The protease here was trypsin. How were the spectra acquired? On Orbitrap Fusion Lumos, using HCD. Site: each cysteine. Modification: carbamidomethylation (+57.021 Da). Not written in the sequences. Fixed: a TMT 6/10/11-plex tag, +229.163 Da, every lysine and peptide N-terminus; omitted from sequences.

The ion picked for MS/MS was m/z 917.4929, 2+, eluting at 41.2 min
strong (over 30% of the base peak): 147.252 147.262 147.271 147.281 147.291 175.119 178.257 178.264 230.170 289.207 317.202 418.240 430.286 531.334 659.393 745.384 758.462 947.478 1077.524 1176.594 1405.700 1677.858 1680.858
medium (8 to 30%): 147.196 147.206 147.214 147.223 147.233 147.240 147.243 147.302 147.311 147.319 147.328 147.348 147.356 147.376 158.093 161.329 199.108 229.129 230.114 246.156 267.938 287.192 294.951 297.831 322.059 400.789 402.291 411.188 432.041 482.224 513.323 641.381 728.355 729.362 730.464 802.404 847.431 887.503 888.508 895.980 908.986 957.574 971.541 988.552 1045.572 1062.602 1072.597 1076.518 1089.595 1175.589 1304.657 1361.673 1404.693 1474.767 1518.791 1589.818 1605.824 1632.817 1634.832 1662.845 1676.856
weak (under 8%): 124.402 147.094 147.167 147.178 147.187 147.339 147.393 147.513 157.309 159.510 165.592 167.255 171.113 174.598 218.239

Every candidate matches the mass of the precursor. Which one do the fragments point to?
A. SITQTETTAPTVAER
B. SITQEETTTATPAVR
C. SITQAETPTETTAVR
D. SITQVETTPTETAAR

Answer: D
How many b and y ions match? 7 for A, 7 for B, 7 for C and 16 for D.

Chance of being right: 99%
What each peak is: 175.12 is y1, 246.16 is y2, 418.24 is y4, 745.38 is y7, 947.48 is y9, 1076.52 is y10, 1175.59 is y11, 1404.69 is y13, 317.20 is b1, 430.29 is b2, 531.33 is b3, 659.39 is b4, 758.46 is b5, 887.50 is b6, 988.55 is b7, 1089.60 is b8, 158.09 is y1-17, 229.13 is y2-17, 728.36 is y7-17, 513.32 is b3-18, 641.38 is b4-18, 289.21 is a1, 402.29 is a2, 730.46 is a5, 908.99 is p-17(2+), 230.17 is whole tag, 888.51 is b6 13C